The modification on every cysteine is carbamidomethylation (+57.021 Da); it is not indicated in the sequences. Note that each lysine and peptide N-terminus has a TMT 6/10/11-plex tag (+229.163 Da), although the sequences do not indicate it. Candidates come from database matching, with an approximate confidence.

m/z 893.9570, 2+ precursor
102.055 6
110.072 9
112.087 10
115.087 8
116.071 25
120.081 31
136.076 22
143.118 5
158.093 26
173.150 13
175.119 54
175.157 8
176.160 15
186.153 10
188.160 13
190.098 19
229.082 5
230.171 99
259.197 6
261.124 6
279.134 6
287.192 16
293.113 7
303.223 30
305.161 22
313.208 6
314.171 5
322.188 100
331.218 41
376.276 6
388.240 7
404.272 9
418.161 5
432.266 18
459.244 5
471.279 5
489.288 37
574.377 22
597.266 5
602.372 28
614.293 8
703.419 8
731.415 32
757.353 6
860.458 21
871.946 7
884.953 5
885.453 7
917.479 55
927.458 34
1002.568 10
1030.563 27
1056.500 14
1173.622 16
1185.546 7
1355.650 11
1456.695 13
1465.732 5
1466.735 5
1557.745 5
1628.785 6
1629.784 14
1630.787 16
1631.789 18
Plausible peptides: none found
Measured neutral mass: 1785.899 Da

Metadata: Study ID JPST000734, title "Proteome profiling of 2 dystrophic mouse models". Sample organism: Mus musculus. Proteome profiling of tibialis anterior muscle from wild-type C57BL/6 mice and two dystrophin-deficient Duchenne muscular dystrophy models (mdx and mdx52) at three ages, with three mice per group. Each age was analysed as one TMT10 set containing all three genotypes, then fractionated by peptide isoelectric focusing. The sample: strain: C57BL/6 background; material: tibialis anterior muscle; health: mixed: healthy and Duchenne muscular dystrophy models; multiplexed genotypes: wild type, mdx, mdx52 (3 mice each); fraction: IEF fraction 32. The enzyme used for digestion was trypsin. Fragment spectra were generated by HCD and measured on Q Exactive.